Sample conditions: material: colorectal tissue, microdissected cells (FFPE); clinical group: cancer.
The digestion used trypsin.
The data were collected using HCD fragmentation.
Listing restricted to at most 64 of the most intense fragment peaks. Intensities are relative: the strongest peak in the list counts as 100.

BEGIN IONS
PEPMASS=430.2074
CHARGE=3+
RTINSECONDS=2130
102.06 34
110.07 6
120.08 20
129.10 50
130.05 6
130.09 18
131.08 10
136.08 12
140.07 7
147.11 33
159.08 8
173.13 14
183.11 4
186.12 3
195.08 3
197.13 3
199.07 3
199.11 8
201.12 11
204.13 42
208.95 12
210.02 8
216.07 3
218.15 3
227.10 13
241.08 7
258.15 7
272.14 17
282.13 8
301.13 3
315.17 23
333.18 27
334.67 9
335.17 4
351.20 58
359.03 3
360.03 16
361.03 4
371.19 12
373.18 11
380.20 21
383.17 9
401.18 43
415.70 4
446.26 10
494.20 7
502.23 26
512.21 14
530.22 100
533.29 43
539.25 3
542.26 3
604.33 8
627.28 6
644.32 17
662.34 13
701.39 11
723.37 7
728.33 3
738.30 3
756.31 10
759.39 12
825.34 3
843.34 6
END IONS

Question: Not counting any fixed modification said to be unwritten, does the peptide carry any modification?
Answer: No modifications to list.

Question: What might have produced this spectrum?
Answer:
1. RDEEPESIEGK (99%)

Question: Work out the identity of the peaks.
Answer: immonium E = 102.06; y1-H2O = 129.10; y1-NH3 = 130.09; y1 = 147.11; int SI-CO = 173.13; int SI-H2O = 183.11; y2-H2O = 186.12; int EP-CO = 199.11; int SI = 201.12; y2 = 204.13; int EP = 227.10; y5-H2O^2+ = 258.15; b2 = 272.14; y3-H2O = 315.17; y3 = 333.18; y7-H2O^2+ = 371.19; a3 = 373.18; y7^2+ = 380.20; b3-H2O = 383.17; b3 = 401.18; y4 = 446.26; a4 = 502.23; b4-H2O = 512.21; b4 = 530.22; y5 = 533.29; b5 = 627.28; y6-H2O = 644.32; y6 = 662.34; a6 = 728.33; b6-H2O = 738.30; b6 = 756.31; y7 = 759.39; b7-H2O = 825.34

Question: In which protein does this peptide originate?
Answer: Zinc finger protein 609 (ZNF609, O15014), residues 928 to 938.